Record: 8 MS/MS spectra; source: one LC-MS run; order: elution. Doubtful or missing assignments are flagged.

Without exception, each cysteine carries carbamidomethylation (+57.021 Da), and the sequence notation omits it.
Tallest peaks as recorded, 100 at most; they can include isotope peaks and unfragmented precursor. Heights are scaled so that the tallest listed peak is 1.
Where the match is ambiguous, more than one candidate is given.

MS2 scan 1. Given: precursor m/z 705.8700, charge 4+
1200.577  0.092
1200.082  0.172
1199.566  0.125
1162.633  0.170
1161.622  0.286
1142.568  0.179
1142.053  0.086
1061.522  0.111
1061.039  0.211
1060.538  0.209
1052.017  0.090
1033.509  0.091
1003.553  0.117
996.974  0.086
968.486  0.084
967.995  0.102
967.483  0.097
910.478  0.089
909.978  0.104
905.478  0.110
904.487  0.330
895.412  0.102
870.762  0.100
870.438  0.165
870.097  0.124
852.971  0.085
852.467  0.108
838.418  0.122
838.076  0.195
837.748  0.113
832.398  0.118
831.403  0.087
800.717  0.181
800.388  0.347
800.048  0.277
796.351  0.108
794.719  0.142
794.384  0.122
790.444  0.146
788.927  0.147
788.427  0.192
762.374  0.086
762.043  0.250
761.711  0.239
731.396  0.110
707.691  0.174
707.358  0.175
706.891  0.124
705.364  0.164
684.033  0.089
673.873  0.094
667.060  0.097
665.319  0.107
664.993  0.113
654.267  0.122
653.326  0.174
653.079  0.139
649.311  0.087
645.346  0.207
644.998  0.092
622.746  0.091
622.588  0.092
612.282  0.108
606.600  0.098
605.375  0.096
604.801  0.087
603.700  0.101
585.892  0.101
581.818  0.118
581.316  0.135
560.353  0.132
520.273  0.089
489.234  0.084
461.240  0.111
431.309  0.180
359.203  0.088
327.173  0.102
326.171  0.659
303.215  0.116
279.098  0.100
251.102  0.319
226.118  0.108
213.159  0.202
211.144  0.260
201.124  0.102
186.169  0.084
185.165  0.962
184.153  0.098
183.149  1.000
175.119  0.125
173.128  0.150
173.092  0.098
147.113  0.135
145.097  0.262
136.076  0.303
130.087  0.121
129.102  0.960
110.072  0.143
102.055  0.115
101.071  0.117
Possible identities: {"LVPLDYGEDDKNATKGTVNTEEKRK": "90%"}
Modifications: none
Elemental formula: C120H198N34O44
Error: +7.4 ppm
Backbone bonds with an ion: 18 of 24
Precursor neutral mass: 2819.451 Da
Residues whose order the peaks leave open: L1-V2, G7-E8, A13-K15, G16-T17, T20-E21
Marked peaks: a2 (185.165); y1-H2O (129.102); internal-PLD (326.171); y21+++ 13C (800.388); y7 (904.487); imm(Y) (136.076); y10 (1161.622); y21+++ (800.048); y20+++ 13C (762.043); y20+++ (761.711); y19++ 13C (1061.039); y19++ (1060.538); y17+++ (645.346); b2 (213.159); y22+++ 13C (838.076); y14++ (788.427); y21+++ 13C2 (800.717); y3 (431.309); y10 13C (1162.633); y23+++ 13C (870.438); y14++ 13C (788.927); y6 (790.444); y10++ (581.316); y1 (147.113); y4 (560.353); y21++ (1199.566); y23+++ (870.097); y22+++ 13C2 (838.418); y1-NH3 (130.087); y10++ 13C (581.818); y8 (1003.553); y2 (303.215); imm(E) (102.055); y22+++ (837.748); y13++ (731.396); y15++ (852.467); y16++ (909.978); internal-PLD 13C (327.173); y17++ (967.483); y19-NH3++ (1052.017); y16++ 13C (910.478); y20++ (1142.053); y20+++ 13C2 (762.374); y15++ 13C (852.971); internal-PLDY (489.234); a2 13C (186.169)

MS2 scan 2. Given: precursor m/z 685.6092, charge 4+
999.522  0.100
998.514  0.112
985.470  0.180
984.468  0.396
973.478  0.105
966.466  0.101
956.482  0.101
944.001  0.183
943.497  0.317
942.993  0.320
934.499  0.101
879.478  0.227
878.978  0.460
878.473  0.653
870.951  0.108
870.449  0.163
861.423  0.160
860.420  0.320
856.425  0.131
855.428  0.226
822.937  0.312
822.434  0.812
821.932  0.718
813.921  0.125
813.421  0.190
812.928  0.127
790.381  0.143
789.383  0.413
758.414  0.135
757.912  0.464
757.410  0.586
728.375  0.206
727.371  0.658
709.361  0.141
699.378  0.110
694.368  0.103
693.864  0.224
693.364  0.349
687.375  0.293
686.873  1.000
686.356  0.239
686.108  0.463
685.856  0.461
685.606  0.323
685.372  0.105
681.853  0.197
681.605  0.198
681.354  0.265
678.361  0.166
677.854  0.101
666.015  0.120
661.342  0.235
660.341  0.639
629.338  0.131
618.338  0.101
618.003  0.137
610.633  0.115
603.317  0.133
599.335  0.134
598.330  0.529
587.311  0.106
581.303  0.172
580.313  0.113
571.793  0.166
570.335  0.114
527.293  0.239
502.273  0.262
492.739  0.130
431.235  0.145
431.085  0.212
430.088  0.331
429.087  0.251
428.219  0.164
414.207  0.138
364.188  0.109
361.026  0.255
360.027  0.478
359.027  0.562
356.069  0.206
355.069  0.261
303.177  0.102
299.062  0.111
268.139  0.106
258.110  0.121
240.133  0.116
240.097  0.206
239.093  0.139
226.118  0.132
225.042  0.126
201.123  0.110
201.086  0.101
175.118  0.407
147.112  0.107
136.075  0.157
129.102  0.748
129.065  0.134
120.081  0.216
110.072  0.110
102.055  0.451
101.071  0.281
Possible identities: {"QRELAEQELEKQRQLAEGTAQQR": "99%"}
Modifications: none
Elemental formula: C112H191N39O41
Error: +0.6 ppm
Backbone bonds with an ion: 18 of 22
Precursor neutral mass: 2738.408 Da
Residues whose order the peaks leave open: Q1-E3, R13-L15
Marked peaks: y14++ 13C (822.434); y14++ (821.932); b6 (727.371); y15++ (878.473); y6 (660.341); y13++ (757.410); b5 (598.330); y13++ 13C (757.912); precursor++++ 13C2 (686.108); precursor++++ 13C (685.856); y15++ 13C (878.978); imm(E) (102.055); y7 (789.383); y1 (175.118); b8 (984.468); y12++ (693.364); precursor++++ (685.606); y16++ (942.993); y8 (860.420); y16++ 13C (943.497); y14++ 13C2 (822.937); a1 (101.071); precursor-NH3++++ (681.354); y4 (502.273); precursor++++ 13C3 (686.356); b4 (527.293); y6 13C (661.342); y15++ 13C2 (879.478); b7 (855.428); y12++ 13C (693.864); internal-EQ-H2O (240.097); b6 13C (728.375); precursor-NH3++++ 13C (681.605); precursor-NH3++++ 13C2 (681.853); y14-NH3++ (813.421); y16++ 13C2 (944.001); b8 13C (985.470); b5-NH3 (581.303); b11++ 13C (678.361); b7++ (428.219); y8 13C (861.423); y3 (431.235); y7 13C (790.381); b6-H2O (709.361); b3 (414.207); y13++ 13C2 (758.414); b5 13C (599.335); y5 (603.317); y11++ (629.338); b7 13C (856.425); b8++ (492.739); y14-H2O++ (812.928); y14-NH3++ 13C (813.921); internal-EQ (258.110); a5 (570.335); b5-H2O (580.313); y17-NH3++ (998.514); a6 (699.378); b6++ (364.188); b2-NH3 (268.139); y12++ 13C2 (694.368); y2 (303.177); internal-AE (201.086); b11++ (677.854); b8-H2O (966.466); y9-NH3 (956.482)

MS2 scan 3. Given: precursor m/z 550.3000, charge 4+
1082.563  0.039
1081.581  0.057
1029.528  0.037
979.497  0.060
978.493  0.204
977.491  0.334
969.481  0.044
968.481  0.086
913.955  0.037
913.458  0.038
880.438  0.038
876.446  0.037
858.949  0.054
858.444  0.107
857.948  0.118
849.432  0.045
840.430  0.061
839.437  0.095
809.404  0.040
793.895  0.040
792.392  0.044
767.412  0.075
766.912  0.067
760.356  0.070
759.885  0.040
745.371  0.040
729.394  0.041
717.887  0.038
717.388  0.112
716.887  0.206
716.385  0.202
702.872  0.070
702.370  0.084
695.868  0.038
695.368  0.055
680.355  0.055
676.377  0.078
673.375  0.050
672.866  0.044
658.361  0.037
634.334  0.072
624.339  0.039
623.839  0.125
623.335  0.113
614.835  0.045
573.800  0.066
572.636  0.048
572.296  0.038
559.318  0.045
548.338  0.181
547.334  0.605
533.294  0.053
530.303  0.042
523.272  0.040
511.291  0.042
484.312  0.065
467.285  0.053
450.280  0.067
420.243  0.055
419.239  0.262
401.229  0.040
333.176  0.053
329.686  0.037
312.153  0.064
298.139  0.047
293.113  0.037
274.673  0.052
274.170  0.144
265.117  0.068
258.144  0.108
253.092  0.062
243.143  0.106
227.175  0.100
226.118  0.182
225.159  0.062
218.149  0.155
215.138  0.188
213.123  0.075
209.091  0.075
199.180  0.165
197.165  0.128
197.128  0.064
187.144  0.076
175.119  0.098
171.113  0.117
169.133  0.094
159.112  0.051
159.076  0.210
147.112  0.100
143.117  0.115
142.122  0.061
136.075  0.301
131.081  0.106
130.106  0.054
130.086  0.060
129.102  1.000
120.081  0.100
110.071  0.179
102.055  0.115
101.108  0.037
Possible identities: {"KLLEPVDHGKIEYEPFRK": "90%"}
Modifications: none
Elemental formula: C102H160N26O28
Error: -8.5 ppm
Backbone bonds with an ion: 10 of 17
Precursor neutral mass: 2197.171 Da
Residues whose order the peaks leave open: K1-E4, P5-V6, H8-K10, F16-R17
Marked peaks: y1-H2O (129.102); y4 (547.334); imm(Y) (136.075); y4 13C (548.338); imm(H) (110.071); y4++ (274.170); y14++ (857.948); imm(E) (102.055); y14++ 13C (858.444); imm(F) (120.081); y1 (147.112); y6 (839.437); b3-H2O++ (169.133); y7 (968.481); y11++ (702.370); y5 (676.377); y11++ 13C (702.872); y3 (450.280); b4 (484.312); internal-PVD (312.153); b2-NH3 (225.159); y1-NH3 (130.086); y1-H2O 13C (130.106); y14++ 13C2 (858.949); b4-NH3 (467.285); y4++ 13C (274.673); y14+++ 13C (572.636); b10++ (559.318); y14-NH3++ (849.432); y7 13C (969.481); y4-NH3 (530.303); y12++ (759.885); internal-PFR (401.229); y14+++ (572.296); y15-H2O++ (913.458); a1 (101.108); y5-H2O (658.361); y15-H2O++ 13C (913.955); y5-H2O++ (329.686)

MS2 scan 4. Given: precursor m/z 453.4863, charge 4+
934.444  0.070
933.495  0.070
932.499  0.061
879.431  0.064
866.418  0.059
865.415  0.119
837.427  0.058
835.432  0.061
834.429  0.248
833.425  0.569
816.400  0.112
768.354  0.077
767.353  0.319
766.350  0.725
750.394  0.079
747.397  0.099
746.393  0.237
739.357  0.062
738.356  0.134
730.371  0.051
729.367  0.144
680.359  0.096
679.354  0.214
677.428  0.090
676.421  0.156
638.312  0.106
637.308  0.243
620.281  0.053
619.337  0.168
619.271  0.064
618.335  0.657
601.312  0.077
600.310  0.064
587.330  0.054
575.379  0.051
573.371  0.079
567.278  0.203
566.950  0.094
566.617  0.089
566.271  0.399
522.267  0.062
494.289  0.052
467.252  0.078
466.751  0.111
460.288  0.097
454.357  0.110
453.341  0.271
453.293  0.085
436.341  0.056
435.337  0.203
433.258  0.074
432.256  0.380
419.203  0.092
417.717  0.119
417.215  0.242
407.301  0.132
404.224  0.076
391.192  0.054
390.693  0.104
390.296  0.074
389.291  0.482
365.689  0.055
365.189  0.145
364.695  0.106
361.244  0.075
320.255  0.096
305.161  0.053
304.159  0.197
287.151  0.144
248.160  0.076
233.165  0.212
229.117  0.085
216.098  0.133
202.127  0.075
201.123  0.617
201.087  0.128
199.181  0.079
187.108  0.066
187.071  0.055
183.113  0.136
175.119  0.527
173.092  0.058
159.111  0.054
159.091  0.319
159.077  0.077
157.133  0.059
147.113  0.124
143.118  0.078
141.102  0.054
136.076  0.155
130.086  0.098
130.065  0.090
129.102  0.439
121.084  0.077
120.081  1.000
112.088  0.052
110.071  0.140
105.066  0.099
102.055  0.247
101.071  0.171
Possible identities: {"LFRFDAEVSQWKER": "99%"}
Modifications: none
Elemental formula: C83H123N23O23
Error: -0.1 ppm
Backbone bonds with an ion: 10 of 13
Precursor neutral mass: 1809.916 Da
Residues whose order the peaks leave open: F2-D5
Marked peaks: imm(F) (120.081); y4 (618.335); internal-EV-CO (201.123); y6 (833.425); y1 (175.119); internal-FRFD (566.271); y3 (432.256); imm(W) (159.091); y6 13C (834.429); imm(E) (102.055); y6++ (417.215); y5 (746.393); b5 (679.354); a2 (233.165); internal-FRFD 13C (567.278); y2 (304.159); imm(Q) (101.071); y4 13C (619.337); y5-NH3++ (365.189); y5-NH3 (729.367); internal-SQ (216.098); internal-AE (201.087); y6++ 13C (417.717); y6-NH3 (816.400); y7++ (466.751); y5-H2O++ (364.695); y5 13C (747.397); b5 13C (680.359); y13+++ 13C (566.950); internal-RFD (419.203); y13+++ (566.617); internal-EV (229.117); b6 (750.394); y7++ 13C (467.252); internal-DA-CO (159.077); y4-NH3 (601.312); imm(F) 13C (121.084); internal-EV-CO 13C (202.127); y3 13C (433.258); y7 13C (933.495); internal-VS (187.108); b7 (879.431); y8-H2O++ (522.267); y7 (932.499); y6 13C2 (835.432); internal-AE-CO (173.092); internal-DA (187.071); y5-NH3++ 13C (365.689); internal-VS-CO (159.111); y2 13C (305.161); imm(R-NH3) (112.088); y5-NH3 13C (730.371)

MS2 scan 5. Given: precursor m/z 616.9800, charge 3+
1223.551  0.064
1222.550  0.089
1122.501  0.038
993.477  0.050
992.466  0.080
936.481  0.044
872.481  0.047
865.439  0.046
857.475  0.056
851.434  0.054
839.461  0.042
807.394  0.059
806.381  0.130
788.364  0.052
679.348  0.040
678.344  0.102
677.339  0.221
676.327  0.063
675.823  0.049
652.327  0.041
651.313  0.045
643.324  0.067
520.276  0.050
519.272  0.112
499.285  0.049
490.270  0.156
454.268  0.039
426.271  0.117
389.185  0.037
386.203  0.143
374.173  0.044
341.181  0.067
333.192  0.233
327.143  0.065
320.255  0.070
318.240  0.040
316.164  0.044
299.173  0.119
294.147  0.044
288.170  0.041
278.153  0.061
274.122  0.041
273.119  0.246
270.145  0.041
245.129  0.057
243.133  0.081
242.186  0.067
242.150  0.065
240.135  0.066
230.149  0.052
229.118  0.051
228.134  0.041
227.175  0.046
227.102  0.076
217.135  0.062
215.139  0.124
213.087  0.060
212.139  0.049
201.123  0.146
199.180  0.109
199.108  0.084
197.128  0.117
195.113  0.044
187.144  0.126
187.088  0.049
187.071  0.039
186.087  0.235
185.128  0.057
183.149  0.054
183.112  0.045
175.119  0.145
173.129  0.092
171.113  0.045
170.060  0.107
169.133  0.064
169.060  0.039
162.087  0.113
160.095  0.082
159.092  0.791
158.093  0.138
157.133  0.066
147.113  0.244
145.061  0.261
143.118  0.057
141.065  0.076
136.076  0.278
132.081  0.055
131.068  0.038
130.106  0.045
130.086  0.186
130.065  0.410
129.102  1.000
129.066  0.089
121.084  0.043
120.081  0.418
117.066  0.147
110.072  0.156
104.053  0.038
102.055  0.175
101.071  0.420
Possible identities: {"SGQLIKTEWEGTWWK": "99%"}
Modifications: none
Elemental formula: C87H125N21O24
Error: -1.3 ppm
Backbone bonds with an ion: 11 of 14
Precursor neutral mass: 1847.918 Da
Residues whose order the peaks leave open: S1-G2, T7-E8, G11-T12
Marked peaks: y1-H2O (129.102); imm(W) (159.092); imm(Q) (101.071); b2 (145.061); b3 (273.119); y1 (147.113); y2 (333.192); y5 (677.339); y1-NH3 (130.086); imm(E) (102.055); a2 (117.066); b4 (386.203); y6 (806.381); internal-GQL (299.173); y3 (519.272); y5 13C (678.344); y9 (1222.550); imm(W) 13C (160.095); y7 (992.466); y9 13C (1223.551); y10++ 13C (676.327); b8 (857.475); y3 13C (520.276); y7 13C (993.477); b5 (499.285); y10++ (675.823); y1-H2O 13C (130.106); y2-NH3 (316.164); b8-H2O (839.461); b3 13C (274.122); y5 13C2 (679.348)

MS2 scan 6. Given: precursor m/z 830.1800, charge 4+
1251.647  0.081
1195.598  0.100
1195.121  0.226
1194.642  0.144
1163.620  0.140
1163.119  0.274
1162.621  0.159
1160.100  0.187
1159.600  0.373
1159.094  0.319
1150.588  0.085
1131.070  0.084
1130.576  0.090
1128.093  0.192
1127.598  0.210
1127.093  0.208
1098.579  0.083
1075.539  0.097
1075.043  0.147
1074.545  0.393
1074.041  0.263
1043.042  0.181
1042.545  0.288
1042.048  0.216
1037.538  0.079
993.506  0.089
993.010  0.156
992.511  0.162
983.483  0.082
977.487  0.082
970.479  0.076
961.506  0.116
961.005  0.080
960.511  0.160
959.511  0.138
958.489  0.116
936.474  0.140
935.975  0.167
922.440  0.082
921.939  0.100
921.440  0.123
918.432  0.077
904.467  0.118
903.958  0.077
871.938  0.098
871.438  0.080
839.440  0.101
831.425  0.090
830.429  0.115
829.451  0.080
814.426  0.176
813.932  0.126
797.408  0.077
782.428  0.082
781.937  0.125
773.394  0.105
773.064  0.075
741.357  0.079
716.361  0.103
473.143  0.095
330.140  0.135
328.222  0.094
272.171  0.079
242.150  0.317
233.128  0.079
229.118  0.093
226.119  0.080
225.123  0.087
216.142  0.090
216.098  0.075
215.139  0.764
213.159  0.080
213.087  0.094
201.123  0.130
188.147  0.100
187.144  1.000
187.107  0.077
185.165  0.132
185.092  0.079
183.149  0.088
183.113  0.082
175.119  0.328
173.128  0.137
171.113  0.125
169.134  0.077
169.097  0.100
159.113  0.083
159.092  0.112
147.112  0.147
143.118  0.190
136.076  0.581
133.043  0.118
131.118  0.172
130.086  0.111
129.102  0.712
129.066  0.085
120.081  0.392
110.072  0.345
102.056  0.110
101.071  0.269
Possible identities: {"TLLQGSGCLAGIYLEDTKEKVSIYEAM(+15.99)RR": "90%"}
Modifications: oxidation on M27
Elemental formula: C143H237N39O47S2
Error: +3.4 ppm
Backbone bonds with an ion: 10 of 28
Precursor neutral mass: 3316.691 Da
Residues whose order the peaks leave open: T1-L2, Q4-A10, T17-R28
Marked peaks: a2 (187.144); b2 (215.139); imm(Y) (136.076); y17++ 13C (1074.545); y19++ 13C (1159.600); y1 (175.119); y19++ (1159.094); internal-LAG (242.150); y17-CH4SO++ 13C (1042.545); imm(Q) (101.071); y17++ (1074.041); y17-CH4SO++ (1042.048); y19-CH4SO++ 13C (1127.598); y19-CH4SO++ (1127.093); y19-CH4SO++ 13C2 (1128.093); y19++ 13C2 (1160.100); y17-CH4SO++ 13C2 (1043.042); y13++ 13C (814.426); y15++ (935.975); y16++ (992.511); y16-CH4SO++ (960.511); y16++ 13C (993.010); y17++ 13C2 (1075.043); y15++ 13C (936.474); internal-QGSG (330.140); y13++ (813.932); y13-CH4SO++ (781.937); imm(C(cam)) (133.043); y16-CH4SO++ 13C2 (961.506); imm(E) (102.056); y19+++ 13C (773.394); y17+++ (716.361); a2 13C (188.147); y14++ 13C (871.938); y17++ 13C3 (1075.539); b3 (328.222); b2 13C (216.142); y18++ (1130.576); y16++ 13C2 (993.506); y19-NH3++ (1150.588); y18++ 13C (1131.070); y18-CH4SO++ (1098.579); b10-H2O (983.483); y10-NH3 (1251.647); y14++ (871.438); y16-CH4SO++ 13C (961.005); y19+++ (773.064)

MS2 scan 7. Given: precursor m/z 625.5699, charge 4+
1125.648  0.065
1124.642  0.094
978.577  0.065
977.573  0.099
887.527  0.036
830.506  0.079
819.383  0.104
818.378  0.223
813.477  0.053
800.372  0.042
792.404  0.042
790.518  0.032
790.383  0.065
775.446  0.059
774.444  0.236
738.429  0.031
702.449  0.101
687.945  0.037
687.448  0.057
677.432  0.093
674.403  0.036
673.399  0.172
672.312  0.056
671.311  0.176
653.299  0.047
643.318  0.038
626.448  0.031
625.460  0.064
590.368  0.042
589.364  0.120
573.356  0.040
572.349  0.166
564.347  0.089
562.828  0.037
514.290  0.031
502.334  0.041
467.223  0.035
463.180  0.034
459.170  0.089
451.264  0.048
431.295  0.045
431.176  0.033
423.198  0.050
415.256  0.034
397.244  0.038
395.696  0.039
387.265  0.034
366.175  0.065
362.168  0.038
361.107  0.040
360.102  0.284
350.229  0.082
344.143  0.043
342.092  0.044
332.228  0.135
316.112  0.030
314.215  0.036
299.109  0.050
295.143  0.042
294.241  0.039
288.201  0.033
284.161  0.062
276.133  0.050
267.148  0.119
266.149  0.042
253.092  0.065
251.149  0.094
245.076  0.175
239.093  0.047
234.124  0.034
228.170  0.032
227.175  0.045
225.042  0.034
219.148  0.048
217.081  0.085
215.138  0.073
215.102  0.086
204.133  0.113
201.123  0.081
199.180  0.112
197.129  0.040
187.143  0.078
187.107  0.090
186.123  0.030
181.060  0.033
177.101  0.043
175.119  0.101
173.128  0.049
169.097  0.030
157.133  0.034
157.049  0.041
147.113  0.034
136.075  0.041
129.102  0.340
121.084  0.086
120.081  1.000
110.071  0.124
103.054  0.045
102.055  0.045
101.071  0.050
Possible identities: {"LHDTFGFVDEDVFFQLSAVKGK": "99%"}
Modifications: none
Elemental formula: C117H171N27O34
Error: +0.9 ppm
Backbone bonds with an ion: 15 of 21
Precursor neutral mass: 2498.250 Da
Residues whose order the peaks leave open: L1-H2, F5-G6, V8-V12
Marked peaks: imm(F) (120.081); y1-H2O (129.102); internal-DED (360.102); b7 (818.378); b6 (671.311); internal-DE (245.076); y3 (332.228); imm(H) (110.071); y6 (589.364); internal-FF-CO (267.148); y2 (204.133); b7 13C (819.383); y7 (702.449); y9 (977.573); y10 (1124.642); b2 (251.149); y2-NH3 (187.107); internal-VDED (459.170); imm(F) 13C (121.084); internal-VD (215.102); internal-DT (217.081); internal-LS (201.123); y8 (830.506); y9 13C (978.577); a7 (790.383); y10 13C (1125.648); b3 (366.175); internal-HD (253.092); b6 13C (672.312); y8-NH3 (813.477); internal-FQ (276.133); imm(Q) (101.071); internal-FFQ (423.198); internal-LS-CO (173.128); b6-H2O (653.299); y4 (431.295); imm(E) (102.055); internal-DED-H2O (342.092); internal-VDE (344.143); y6 13C (590.368); internal-FF (295.143); b7-H2O (800.372); y5 (502.334); y6+++ (197.129); internal-DED 13C (361.107); internal-FVD (362.168); a6 (643.318); y10++ (562.828); y3-H2O (314.215); b4 (467.223); y1 (147.113); internal-VK (228.170); y2-H2O (186.123)
Likely co-fragmented peptide: LTSIIFAEDITTGQVLR, 3+, precursor 626.35. Ions: y1 (175.119); b2 (215.138); y2 (288.201); b4 (415.256); y5 (572.349); y6 (673.399); y7 (774.444); y8 (887.527)

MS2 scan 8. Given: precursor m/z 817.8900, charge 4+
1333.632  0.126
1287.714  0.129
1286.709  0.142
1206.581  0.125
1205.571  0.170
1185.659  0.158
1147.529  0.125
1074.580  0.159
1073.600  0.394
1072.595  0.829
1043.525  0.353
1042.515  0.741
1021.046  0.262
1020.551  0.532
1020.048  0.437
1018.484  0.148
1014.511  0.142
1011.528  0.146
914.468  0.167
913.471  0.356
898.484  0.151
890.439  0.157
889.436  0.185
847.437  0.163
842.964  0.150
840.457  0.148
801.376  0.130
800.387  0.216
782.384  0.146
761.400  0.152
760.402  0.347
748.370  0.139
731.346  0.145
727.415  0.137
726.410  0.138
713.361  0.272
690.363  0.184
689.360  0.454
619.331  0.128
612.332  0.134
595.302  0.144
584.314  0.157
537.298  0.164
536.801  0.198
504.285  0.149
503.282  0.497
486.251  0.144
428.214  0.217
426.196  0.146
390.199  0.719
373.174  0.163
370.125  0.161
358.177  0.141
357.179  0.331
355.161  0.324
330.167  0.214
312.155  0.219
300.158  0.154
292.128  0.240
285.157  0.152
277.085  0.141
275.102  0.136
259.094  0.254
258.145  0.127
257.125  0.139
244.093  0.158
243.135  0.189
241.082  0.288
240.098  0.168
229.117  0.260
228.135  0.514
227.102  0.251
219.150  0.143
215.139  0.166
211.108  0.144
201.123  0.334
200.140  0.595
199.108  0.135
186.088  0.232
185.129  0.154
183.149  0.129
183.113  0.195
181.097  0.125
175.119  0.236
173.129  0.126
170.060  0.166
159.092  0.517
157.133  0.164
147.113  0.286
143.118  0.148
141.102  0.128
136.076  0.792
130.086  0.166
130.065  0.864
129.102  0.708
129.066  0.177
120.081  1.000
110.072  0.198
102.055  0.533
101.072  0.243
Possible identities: {"GQRLEESLEYQQFVAN(+0.98)VEEEEAWINEK": "50%", "GQRLEESLEYQQFVANVEEEEAWINEK as its M+1 isotope": "40%", "GQRLEESLEYQQ(+0.98)FVANVEEEEAWINEK": "5%"}
Precursor neutral mass: 3267.531 Da
Marked peaks, assuming the first: imm(F) (120.081); y2-NH3++ (130.065); imm(Y) (136.076); b9 (1042.515); y3 (390.199); y1-H2O (129.102); imm(E) (102.055); imm(W) (159.092); y4 (503.282); y5 (689.360); b8 (913.471); b9 13C (1043.525); y6 (760.402); b6++ (357.179); y1 (147.113); b6 (713.361); imm(Q) (101.072); b2 (186.088); internal-ESL-H2O (312.155); b7 (800.387); internal-ESL (330.167); y4-H2O++ (243.135); y7 (889.436); y5 13C (690.363); b10 (1205.571); b8 13C (914.468); y1-NH3 (130.086); y3-NH3 (373.174); y7 13C (890.439); b5 (584.314); y6 13C (761.400); y4 13C (504.285); y8 (1018.484); b7-H2O (782.384); b12++ (731.346); y4-NH3 (486.251); y2-H2O (258.145); b11 (1333.632); b10 13C (1206.581); y9 (1147.529)

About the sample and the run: The sample under study is from Homo sapiens. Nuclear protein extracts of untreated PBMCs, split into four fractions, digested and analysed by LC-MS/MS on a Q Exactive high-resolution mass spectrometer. Experimental condition: material: peripheral blood mononuclear cells; treatment: untreated control; extract: nuclear proteins; method: Q Exactive LC-MS/MS. Proteins were subjected to digestion with trypsin. Note that fragmentation was by HCD.